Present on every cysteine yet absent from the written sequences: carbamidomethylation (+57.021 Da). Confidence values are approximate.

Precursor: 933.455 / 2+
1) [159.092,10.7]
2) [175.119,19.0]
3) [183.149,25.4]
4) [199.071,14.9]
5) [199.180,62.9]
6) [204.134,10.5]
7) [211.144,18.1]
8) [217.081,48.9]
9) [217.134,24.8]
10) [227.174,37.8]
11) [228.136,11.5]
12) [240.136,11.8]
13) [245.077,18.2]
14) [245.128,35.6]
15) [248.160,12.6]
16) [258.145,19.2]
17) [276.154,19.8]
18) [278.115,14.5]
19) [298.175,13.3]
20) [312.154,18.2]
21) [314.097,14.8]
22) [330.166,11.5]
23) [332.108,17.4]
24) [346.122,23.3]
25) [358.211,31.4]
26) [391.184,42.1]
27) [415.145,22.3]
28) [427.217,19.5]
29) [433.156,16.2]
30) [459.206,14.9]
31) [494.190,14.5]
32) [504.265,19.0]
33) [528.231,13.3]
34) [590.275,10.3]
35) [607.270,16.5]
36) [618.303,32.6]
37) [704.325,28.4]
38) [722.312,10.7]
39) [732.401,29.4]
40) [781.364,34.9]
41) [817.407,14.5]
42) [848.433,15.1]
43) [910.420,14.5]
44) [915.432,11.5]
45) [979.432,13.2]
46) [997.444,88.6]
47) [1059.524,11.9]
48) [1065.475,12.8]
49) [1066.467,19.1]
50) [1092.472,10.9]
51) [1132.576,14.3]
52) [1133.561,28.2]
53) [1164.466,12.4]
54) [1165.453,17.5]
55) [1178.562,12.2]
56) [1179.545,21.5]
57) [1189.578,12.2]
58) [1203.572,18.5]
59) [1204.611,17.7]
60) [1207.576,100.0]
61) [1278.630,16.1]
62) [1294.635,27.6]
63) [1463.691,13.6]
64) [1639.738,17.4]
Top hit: ILTDESPISEYNIDEK
Reliability: high
Not ruled out: none in contention
Mods: none
Molecular formula: C81H128N18O32
Intensity explained: 52%
Bond coverage: 10 of 15
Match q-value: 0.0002
Protein match: Ubiquitin-like domain-containing protein (g.10867, A0A1B6EWD3)
Neutral mass: 1864.895 Da
Peak assignments:
mz,ion
276.154,y_2
391.184,y_3
504.265,y_4
618.303,y_5
781.364,y_6
910.420,y_7
997.444,y_8
1207.576,y_10
1294.635,y_11
1639.738,y_14
227.174,b_2
258.145,y_2-H2O
979.432,y_8-H2O
1189.578,y_10-H2O
199.180,a_2
298.175,internal SPI
312.154,internal LTD-H2O
314.097,internal DES-H2O
330.166,internal LTD
332.108,internal DES
346.122,internal TDE
427.217,internal ESPI
433.156,internal TDES
459.206,internal LTDE
494.190,internal SEYN
704.325,internal PISEYN

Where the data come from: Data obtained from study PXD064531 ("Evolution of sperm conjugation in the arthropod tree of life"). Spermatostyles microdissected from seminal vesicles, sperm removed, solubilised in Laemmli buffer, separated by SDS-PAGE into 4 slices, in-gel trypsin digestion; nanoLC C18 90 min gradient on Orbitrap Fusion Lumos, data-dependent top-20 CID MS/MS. Proteins were subjected to digestion with trypsin. Tandem mass spectra were obtained on Orbitrap Fusion Lumos.